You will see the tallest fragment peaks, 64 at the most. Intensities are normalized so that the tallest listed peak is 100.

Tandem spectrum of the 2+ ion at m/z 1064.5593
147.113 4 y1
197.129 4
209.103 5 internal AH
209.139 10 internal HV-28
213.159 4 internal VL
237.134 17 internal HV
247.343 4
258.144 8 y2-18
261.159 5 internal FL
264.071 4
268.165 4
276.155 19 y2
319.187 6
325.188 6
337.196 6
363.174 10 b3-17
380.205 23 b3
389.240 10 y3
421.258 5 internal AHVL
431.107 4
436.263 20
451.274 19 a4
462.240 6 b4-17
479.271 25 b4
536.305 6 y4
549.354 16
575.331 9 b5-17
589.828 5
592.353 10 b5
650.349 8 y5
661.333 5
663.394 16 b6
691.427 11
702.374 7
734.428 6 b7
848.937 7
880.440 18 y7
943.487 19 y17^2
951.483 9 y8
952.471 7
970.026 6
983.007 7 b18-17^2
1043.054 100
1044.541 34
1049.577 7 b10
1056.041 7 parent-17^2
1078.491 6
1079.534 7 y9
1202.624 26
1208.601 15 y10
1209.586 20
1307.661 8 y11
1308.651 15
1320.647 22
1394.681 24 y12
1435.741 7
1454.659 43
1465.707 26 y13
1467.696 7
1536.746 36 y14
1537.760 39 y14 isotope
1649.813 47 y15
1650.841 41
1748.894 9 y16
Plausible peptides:
- [+43.0058]-KAHVLAASVEQATENFLEK [99%]
Mass error: +3.8 ppm; Intensity explained: 53%; Cleavages seen: 16 of 18; Protein: Catenin alpha-1 (CTNNA1, P35221); Residues: 57-75; Measured neutral mass: 2127.104 Da

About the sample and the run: The specimen is from Homo sapiens. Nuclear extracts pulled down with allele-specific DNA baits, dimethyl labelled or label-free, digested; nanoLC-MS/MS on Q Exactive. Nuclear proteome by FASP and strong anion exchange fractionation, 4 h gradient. Recorded for this sample: strain: LoVo. The protease used was trypsin. For these spectra the fragmentation method was HCD.